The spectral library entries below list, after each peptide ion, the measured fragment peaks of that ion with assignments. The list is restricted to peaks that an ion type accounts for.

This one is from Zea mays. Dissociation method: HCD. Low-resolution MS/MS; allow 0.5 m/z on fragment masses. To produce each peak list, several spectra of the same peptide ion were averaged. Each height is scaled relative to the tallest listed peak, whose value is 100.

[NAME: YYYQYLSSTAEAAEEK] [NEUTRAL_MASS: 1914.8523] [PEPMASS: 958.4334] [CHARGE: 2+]
Peak	mz	rel_int	ion
1	1589.76	11.4	y14
2	1426.72	11.0	y13
3	1410.67	9.7	y13-NH3 iso1
4	1409.74	12.1	y13-NH3
5	1299.68	31.9	y12 iso1
6	1298.68	45.9	y12
7	1136.58	26.4	y11 iso1
8	1135.60	59.0	y11
9	1023.53	39.3	y10 iso1
10	1022.53	83.6	y10
11	936.51	14.0	y9 iso1
12	935.56	34.2	y9
13	848.44	16.3	y8
14	747.42	21.5	y7
15	676.43	14.4	y6
16	618.37	19.3	b4
17	600.34	9.7	b4-H2O
18	548.37	13.2	y5 iso1
19	547.37	30.6	y5
20	490.30	15.1	b3
21	477.28	9.0	y4 iso1
22	476.25	27.3	y4
23	405.23	17.2	y3
24	387.33	16.1	y3-H2O
25	327.19	69.2	b2
26	299.19	100.0	a2
27	276.16	14.1	y2
28	258.14	9.7	y2-H2O
29	147.20	9.0	y1
//
Confidence in the match: 99%